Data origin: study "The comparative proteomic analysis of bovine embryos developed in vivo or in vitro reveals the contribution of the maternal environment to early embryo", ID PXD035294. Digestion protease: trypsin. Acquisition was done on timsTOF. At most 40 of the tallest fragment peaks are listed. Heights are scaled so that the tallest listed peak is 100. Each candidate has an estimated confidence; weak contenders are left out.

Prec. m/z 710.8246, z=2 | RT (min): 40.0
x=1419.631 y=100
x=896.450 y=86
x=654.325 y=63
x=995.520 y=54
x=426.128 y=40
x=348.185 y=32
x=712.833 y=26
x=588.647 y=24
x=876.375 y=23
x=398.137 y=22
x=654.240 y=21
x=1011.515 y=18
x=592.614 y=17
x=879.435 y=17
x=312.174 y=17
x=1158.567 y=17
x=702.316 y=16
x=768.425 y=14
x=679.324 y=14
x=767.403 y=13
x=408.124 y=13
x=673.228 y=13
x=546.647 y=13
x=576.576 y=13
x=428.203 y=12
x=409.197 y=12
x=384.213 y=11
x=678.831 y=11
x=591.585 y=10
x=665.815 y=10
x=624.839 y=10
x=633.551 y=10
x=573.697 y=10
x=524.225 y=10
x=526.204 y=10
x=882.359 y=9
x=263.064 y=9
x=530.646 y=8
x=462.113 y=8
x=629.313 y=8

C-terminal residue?
R, arginine.

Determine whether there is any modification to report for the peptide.
Yes, this peptide has oxidation on M1.

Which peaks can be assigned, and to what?
m/z 312.174: y2 +HR
m/z 654.325: y5 +NID
m/z 767.403: y6 +I
m/z 384.213: y6^2
m/z 896.450: y7 +E
m/z 995.520: y8 +V
m/z 1158.567: y9 +Y
m/z 263.064: b2 +M(+15.99)D
m/z 426.128: b3 +Y
m/z 654.240: b5 +VE
m/z 409.197: y3-H2O
m/z 879.435: y7-NH3
m/z 408.124: b3-H2O
m/z 398.137: a3
m/z 702.316: p-NH3^2

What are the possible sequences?
M(+15.99)DYVEINIDHR
Conf.: secure

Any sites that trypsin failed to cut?
The peptide contains none.

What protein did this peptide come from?
Vigilin (HDLBP, A0A3Q1NND0), residues 435 to 445.

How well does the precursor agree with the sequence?
The calculated value is m/z 710.8299, and the resulting error is -7.5 ppm.

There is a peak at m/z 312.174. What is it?
For m/z 312.174, the assignment is y2: the last 2 residues (HR), charge 1+.